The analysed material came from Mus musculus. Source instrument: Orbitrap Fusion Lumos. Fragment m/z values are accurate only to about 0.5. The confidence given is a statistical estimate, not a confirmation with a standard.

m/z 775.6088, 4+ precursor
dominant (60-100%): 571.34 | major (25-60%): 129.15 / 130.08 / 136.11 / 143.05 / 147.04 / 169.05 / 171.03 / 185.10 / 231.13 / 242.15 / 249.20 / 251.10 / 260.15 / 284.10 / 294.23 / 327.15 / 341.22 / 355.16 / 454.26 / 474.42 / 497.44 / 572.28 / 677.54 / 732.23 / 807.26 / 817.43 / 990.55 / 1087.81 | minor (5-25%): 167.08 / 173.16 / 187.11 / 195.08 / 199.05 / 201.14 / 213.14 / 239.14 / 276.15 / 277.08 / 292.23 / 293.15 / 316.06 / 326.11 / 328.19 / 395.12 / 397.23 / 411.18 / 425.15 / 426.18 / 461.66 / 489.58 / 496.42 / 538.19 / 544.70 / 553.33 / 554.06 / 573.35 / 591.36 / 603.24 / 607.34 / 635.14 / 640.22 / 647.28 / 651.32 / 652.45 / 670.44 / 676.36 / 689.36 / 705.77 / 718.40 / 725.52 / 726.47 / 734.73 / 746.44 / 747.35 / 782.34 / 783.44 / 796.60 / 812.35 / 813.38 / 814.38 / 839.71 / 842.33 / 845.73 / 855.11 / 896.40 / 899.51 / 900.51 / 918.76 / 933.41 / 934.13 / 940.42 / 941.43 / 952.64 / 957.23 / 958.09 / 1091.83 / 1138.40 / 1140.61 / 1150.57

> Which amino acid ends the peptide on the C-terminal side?
The residue is lysine (K).

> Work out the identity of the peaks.
y5 (571.34); b2 (171.03); y1-H2O (129.15); y1 (147.04); a4 (327.15); a2 (143.05); b5 (454.26); b3 (284.10); b4 (355.16); y6-H3PO4 (640.22); b13^2 (647.28); y8-H3PO4 (933.41); a7 or y12-H3PO4^2 (676.36)

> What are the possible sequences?
- LGLAVIHGEAQCTELDMDDGRHS[Phospho]PPMVK - 99%

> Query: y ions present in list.
y1 and y5.